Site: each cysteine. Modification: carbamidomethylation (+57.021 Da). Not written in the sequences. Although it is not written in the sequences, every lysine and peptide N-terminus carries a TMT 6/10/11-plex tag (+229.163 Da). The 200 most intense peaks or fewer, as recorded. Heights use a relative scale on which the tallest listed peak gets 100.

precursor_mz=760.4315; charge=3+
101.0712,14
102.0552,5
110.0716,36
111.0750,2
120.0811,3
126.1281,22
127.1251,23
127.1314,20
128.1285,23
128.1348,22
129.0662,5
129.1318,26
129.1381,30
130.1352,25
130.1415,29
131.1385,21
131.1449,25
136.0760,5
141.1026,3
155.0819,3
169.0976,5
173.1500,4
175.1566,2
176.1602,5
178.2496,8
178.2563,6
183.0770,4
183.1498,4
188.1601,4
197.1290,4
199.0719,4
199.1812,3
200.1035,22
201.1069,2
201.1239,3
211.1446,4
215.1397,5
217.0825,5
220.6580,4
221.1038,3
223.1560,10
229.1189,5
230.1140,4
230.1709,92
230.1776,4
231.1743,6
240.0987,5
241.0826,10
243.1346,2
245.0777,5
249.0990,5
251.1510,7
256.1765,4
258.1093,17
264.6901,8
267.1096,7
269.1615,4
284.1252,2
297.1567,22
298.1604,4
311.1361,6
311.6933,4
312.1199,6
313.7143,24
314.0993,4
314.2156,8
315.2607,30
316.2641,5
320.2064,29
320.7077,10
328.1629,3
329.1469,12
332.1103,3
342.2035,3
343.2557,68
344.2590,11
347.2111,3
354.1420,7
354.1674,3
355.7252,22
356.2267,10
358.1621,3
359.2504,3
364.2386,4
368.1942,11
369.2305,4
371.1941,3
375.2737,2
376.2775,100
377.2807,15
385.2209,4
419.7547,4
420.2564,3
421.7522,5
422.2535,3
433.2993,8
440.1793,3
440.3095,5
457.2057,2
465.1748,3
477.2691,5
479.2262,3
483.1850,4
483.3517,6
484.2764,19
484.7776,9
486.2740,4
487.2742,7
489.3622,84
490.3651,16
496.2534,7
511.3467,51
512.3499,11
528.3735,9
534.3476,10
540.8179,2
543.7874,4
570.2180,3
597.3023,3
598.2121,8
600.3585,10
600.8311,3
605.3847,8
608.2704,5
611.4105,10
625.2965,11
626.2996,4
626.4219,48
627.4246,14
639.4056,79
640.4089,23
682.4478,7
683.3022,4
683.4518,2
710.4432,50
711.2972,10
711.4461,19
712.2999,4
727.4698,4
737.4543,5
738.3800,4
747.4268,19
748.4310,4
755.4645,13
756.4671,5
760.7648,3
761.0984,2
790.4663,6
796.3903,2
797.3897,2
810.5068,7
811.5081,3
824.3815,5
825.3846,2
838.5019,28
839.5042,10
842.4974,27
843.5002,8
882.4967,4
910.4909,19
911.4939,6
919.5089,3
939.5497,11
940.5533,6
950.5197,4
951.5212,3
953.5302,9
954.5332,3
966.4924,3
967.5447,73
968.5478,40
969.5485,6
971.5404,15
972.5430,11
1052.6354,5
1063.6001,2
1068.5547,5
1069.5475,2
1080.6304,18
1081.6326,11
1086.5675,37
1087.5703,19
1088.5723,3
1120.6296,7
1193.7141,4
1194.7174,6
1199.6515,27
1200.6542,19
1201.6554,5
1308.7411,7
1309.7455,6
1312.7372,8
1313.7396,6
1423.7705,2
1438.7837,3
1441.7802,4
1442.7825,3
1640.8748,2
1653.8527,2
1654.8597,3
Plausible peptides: {"LPAQAQEILDESEHIK": "99%"}
Mods: only the fixed ones
Chemical formula: C95[13C]8H169N23[15N]2O32
Calculated mass: 2278.2575 Da
Mass error: +6.7 ppm
Intensity explained: 82%
Bond coverage: 15 of 15
Precursor neutral mass: 2278.273 Da
Ion assignments:
ion	m/z
y1	376.28
cleaved tag	230.17
y2	489.36
b4	639.41
b7	967.54
b1	343.26
b3	511.35
b5	710.44
y3	626.42
b7 M+1	968.55
y7	1086.57
immonium H	110.07
a1	315.26
reporter ion	129.14
reporter ion	130.14
b6	838.50
y8	1199.65
y5	842.50
reporter ion	129.13
reporter ion	131.14
reporter ion	130.14
y3(2+)	313.71
reporter ion	128.13
b4 M+1	640.41
reporter ion	127.13
reporter ion	126.13
int. PAQ	297.16
int. AQ	200.10
reporter ion	128.13
reporter ion	131.14
reporter ion	127.13
int. QEIL	484.28
y7 M+1	1087.57
b5 M+1	711.45
y8 M+1	1200.65
b8	1080.63
int. QE	258.11
y2 M+1	490.37
y1 M+1	377.28
y6	971.54
immonium Q	101.07
y3 M+1	627.42
y4	755.46
int. AQE	329.15
a7	939.55
b8 M+1	1081.63
int. PAQA	368.19
int. PAQAQE	625.30
y6 M+1	972.54
b3 M+1	512.35
b1 M+1	344.26
b6 M+1	839.50
int. HI-CO	223.16
a4	611.41
y6-H2O	953.53
y5 M+1	843.50
y9	1312.74
y3(2+) M+1	314.22
b10	1308.74
a5	682.45
int. HI	251.15
int. EH	267.11
int. SEH	354.14
int. PAQAQ	496.25
a6	810.51
int. AQE-H2O	311.14
b10 M+1	1309.75
a3	483.35
cleaved tag M+1	231.17
b7 M+2	969.55
b9 M+1	1194.72
a7 M+1	940.55
y9 M+1	1313.74
int. EH-H2O	249.10
immonium E	102.06
y8 M+2	1201.66
int. PA	169.10
int. LD	229.12
y4 M+1	756.47
y6-H2O(2+)	477.27
y4-H2O	737.45
int. QE-H2O	240.10
a1 M+1	316.26
int. ES	217.08
a8	1052.64
int. DE	245.08
b2	440.31
y5(2+)	421.75
y7-H2O	1068.55
int. EI-CO	215.14
y7(2+)	543.79
b9	1193.71
b7-NH3	950.52
int. DES-H2O	314.10
y10	1441.78
int. QE-CO	230.11
int. PAQAQE M+1	626.30
int. PAQ M+1	298.16
y4-H2O(2+)	369.23
int. ESEH	483.19
int. ES-H2O	199.07
y6(2+)	486.27
int. ILD	342.20
y10 M+1	1442.78
int. QEI	371.19
y6-H2O M+1	954.53
y7 M+2	1088.57
int. DES	332.11
int. LDE	358.16
int. PA-CO	141.10
b13 M+1	1654.86
a6 M+1	811.51
b7-NH3 M+1	951.52
y1-NH3	359.25
y5(2+) M+1	422.25
int. LD-CO	201.12
int. QAQ	328.16
b13	1653.85
int. QAQE	457.21
y12	1640.87
immonium H M+1	111.08
int. EI	243.13
y10-H2O	1423.77
b8-NH3	1063.60
a5 M+1	683.45
int. AQ M+1	201.11

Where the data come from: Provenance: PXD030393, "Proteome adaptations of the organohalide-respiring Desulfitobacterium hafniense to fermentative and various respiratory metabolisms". In terms of species, the sample is from Desulfitobacterium hafniense DCB-2. Desulfitobacterium hafniense strain DCB-2 was grown in six conditions (pyruvate fermentation and five respiratory combinations of electron donors: pyruvate, lactate, H2; and acceptors: fumarate, the organohalide 3-chloro-4-hydroxyphenylacetate) to identify proteins linked to each energy metabolism. Triplicate cultures (18 samples) were split over two TMT10plex sets with a pooled bridge channel, each set fractionated into 12 OFF-Gel fractions. The sample: strain: DCB-2; material: cells; extract: OFF-Gel peptide fraction; fraction: 02. Protease used: trypsin. For these measurements the instrument was Orbitrap Fusion Lumos and fragmentation was done by HCD.